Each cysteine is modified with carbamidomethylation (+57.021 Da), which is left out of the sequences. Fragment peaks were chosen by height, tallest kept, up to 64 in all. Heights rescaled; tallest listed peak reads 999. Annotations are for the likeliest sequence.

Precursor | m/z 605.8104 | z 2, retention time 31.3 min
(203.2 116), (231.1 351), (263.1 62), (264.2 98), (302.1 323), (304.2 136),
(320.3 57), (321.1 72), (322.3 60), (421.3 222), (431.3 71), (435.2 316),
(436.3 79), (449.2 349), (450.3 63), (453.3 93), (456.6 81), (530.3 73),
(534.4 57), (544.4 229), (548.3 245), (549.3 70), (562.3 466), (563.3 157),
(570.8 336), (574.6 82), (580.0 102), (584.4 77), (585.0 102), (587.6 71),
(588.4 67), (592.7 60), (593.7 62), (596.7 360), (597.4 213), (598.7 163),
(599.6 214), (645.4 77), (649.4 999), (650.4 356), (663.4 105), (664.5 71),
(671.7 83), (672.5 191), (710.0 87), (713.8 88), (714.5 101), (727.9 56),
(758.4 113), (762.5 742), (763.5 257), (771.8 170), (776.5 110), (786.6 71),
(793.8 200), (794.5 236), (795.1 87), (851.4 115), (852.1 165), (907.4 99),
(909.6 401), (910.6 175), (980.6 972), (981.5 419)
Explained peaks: 304.2: y2; 435.2: y3; 548.3: y4; 649.4: y5; 762.5: y6; 909.6: y7; 980.6: y8; 231.1: b2; 302.1: b3; 449.2: b4; 562.3: b5; 663.4: b6; 776.5: b7; 907.4: b8; 530.3: y4-H2O; 431.3: b4-H2O; 544.4: b5-H2O; 645.4: b6-H2O; 758.4: b7-H2O; 203.2: a2; 421.3: a4; 534.4: a5; 596.7: precursor-H2O++; 436.3: y3 isotope; 450.3: b4 isotope; 549.3: y4 isotope; 563.3: b5 isotope; 650.4: y5 isotope; 763.5: y6 isotope; 910.6: y7 isotope; 981.5: y8 isotope
Interpretation: TEAFITLMER
Estimated confidence: 99%
Alternative assignments: -
Mods: none
Chemical formula: C53H87N13O17S
Share of listed intensity explained: 69%
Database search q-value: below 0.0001
Species: Eubacterium limosum
Observed mass: 1209.606 Da
Residues whose order the peaks leave open: T1-E2, E9-R10

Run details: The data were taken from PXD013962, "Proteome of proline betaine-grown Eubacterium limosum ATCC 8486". The sample originates from Eubacterium limosum. The sample: strain: ATCC 8486; material: cells; medium: defined medium with 50 mM proline betaine; treatment: growth substrate proline betaine. The digesting enzyme was trypsin. The mass spectrometer used for acquisition was Orbitrap Fusion. The fragment scans are low resolution (about ±0.5 m/z).